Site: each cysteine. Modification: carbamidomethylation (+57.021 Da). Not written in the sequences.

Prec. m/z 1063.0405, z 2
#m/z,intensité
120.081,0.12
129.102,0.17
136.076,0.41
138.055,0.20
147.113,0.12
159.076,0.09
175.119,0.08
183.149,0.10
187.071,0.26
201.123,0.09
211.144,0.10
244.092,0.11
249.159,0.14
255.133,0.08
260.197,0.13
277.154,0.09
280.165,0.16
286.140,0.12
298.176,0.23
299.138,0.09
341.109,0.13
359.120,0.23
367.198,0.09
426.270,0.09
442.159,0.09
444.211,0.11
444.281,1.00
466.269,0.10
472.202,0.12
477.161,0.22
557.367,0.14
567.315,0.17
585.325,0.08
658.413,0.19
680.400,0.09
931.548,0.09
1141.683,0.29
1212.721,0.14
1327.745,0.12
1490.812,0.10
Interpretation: GEGDLYYDAPLSSVTLPSLK
Probability correct: 99%
PTMs: none
Chemical formula: C96H149N21O33
Bonds covered: 14 of 19
Organism: Treponema denticola
Measured neutral mass: 2124.066 Da
Termini: one end was not made by the enzyme
Order not shown by the fragments: G1-E2, P10-L11, S12-V14, P17-S18
Matched peaks: 444.281 [y4], 136.076 [imm Y], 1141.683 [y11], 187.071 [b2], 359.120 [b4], 298.176 [internal PLS], 658.413 [y6], 129.102 [y1-18], 280.165 [internal PLS-18], 249.159 [internal LY-28], 557.367 [y5], 1212.721 [y12], 260.197 [y2], 341.109 [b4-18], 286.140 [internal GDL], 1327.745 [y13], 147.113 [y1], 472.202 [b5], 444.211 [a5], 244.092 [b3], 183.149 [internal PL-28], 211.144 [internal PL], 1490.812 [y14], 277.154 [internal LY], 442.159 [internal YYD], 201.123 [internal LS], 931.548 [y9], 159.076 [a2], 426.270 [y4-18], 585.325 [internal PLSSVT]

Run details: Sampled organism(s): Treponema denticola ATCC 35405. Enzyme used for proteolysis: trypsin. Instrument used: Q Exactive.